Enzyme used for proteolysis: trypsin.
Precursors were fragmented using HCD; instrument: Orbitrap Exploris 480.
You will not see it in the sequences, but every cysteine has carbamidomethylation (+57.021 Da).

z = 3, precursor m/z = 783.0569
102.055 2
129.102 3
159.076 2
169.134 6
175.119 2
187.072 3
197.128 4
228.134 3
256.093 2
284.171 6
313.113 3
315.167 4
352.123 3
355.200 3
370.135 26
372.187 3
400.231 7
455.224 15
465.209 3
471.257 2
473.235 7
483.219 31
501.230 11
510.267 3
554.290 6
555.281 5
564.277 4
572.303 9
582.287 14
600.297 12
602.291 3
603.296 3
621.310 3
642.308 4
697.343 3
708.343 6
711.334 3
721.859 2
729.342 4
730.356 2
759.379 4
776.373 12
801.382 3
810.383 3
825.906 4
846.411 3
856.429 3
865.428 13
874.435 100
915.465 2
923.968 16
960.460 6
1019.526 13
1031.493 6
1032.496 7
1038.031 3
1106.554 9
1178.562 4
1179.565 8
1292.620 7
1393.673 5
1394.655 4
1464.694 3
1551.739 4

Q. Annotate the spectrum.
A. {"y2 +HK": 284.171, "y5 +HAE": 621.310, "y6 +S": 708.343, "y9 +PTL": 1019.526, "y9++": 510.267, "y10 +S": 1106.554, "y12 +GE": 1292.620, "y13 +T": 1393.673, "y15 +GT": 1551.739, "y15++": 776.373, "y16++ +V": 825.906, "y17++ +P": 874.435, "y18++ +V": 923.968, "b2 +EG": 187.072, "b6": 501.230, "b7 +V": 600.297, "b22++": 1032.496, "y1-H2O": 129.102, "y5-H2O": 603.296, "y17-H2O++": 865.428, "b3-H2O": 256.093, "b4-H2O": 313.113, "b5-H2O": 370.135, "b6-H2O": 483.219, "b7-H2O": 582.287, "a1": 102.055, "a2": 159.076, "a6": 473.235, "a7": 572.303, "internal VP-CO": 169.134, "internal VP": 197.128, "internal GGL": 228.134, "internal SGGL": 315.167, "internal PVGT": 355.200}

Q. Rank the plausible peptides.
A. EGSGGLVPVGTTGESPTLSHAEHK (very strong)

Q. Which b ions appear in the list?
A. b2, b6, b7 and b22.

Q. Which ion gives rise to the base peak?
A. The ion y17++ gives the peak at m/z 874.435; it corresponds to the last 17 residues (PVGTTGESPTLSHAEHK), charge 2+.

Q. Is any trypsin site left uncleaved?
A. Zero missed sites.

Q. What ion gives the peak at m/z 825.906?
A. The peak at m/z 825.906 is assigned to y16++, which represents the last 16 residues (VGTTGESPTLSHAEHK), charge 2+.